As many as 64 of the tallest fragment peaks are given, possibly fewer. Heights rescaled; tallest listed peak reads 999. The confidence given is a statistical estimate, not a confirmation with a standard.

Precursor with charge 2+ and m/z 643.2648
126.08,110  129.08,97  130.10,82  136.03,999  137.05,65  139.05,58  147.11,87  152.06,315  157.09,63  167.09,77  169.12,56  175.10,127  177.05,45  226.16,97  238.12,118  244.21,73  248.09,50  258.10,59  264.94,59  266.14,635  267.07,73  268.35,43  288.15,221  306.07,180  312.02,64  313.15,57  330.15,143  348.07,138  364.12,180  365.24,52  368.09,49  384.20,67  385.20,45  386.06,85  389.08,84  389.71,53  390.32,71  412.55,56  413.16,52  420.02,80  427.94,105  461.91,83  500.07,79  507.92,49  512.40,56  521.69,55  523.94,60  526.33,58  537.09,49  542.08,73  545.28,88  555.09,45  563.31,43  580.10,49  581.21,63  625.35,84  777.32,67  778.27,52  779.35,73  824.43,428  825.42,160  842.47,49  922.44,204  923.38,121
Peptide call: S(+79.97)PVPSQQAS(+79.97)PK
Reliability: very high
Mods: phosphorylation on S1 and phosphorylation on S9
Molecular formula: C48H82N14O23P2
Calculated mass: 1284.5152 Da
Precursor mass error: -0.2 ppm
Intensity explained: 34%
Backbone bonds with an ion: 5 of 10
Precursor neutral mass: 1284.515 Da
Order not fixed by the main ion series: S1-P2, P4-Q6, Q7-S9
Peaks accounted for: [(147.11, "y1"), (244.21, "y2"), (306.07, "y5²⁺"), (922.44, "y8"), (461.91, "y8²⁺"), (264.94, "b2"), (364.12, "b3"), (129.08, "y1-H2O"), (226.16, "y2-H2O"), (384.20, "y4-H3PO4"), (512.40, "y5-H3PO4"), (824.43, "y8-H3PO4"), (167.09, "b2-H3PO4"), (266.14, "b3-H3PO4"), (777.32, "b8-H3PO4"), (365.24, "b3 isotope")]

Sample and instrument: Source species: Mus musculus. Instrument = Orbitrap Fusion Lumos. Fragment m/z values are accurate only to about 0.5.